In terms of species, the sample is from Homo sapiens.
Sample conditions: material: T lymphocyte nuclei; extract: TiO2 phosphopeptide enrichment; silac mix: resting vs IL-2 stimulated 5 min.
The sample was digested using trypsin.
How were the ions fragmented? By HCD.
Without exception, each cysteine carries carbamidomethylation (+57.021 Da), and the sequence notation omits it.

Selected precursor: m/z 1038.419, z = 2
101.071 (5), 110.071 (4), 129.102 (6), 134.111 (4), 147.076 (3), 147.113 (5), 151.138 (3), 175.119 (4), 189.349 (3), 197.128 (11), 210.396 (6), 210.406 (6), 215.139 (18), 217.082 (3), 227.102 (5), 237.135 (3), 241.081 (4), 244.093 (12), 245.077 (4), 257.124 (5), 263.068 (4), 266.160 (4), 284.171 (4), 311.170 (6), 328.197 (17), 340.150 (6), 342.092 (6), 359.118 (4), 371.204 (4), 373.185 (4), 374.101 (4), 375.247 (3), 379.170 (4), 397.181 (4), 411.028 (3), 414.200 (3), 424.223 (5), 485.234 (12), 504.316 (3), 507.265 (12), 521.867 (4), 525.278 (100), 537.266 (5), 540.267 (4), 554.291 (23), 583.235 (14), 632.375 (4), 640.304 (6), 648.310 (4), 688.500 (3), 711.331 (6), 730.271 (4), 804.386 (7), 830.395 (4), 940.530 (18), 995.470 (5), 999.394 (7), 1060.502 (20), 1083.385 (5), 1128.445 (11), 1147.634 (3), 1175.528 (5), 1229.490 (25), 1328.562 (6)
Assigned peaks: 147.113 (y1 +K), 284.171 (y2 +H), 371.204 (y3 +S), 525.278 (y5 +PG), 640.304 (y6 +D), 999.394 (y9 +DED), 1128.445 (y10 +E), 1229.490 (y11 +T), 1328.562 (y12 +V), 129.102 (y1-H2O), 266.160 (y2-H2O), 507.265 (y5-H2O), 340.150 (b3-H2O), 583.235 (b5-H2O), 730.271 (b6-H2O), 215.139 (a2), 217.082 (int(ED-CO)), 244.093 (int(DQ)), 245.077 (int(ED)), 263.068 (int(DM[+15.9949])), 359.118 (int(DQD)), 379.170 (int(PGSH)), 101.071 (imm. Q), 110.071 (imm. H)
Putative IDs:
1) ELDQDM[+15.9949]VTEDEDDPGSHK (confidence 99%)
Mods: oxidation on M6 | Share of listed intensity explained: 53% | Bonds covered: 9 of 17 | Protein: Bromodomain adjacent to zinc finger domain protein 1A (BAZ1A, Q9NRL2) | Organism: Homo sapiens | Precursor neutral mass: 2074.823 Da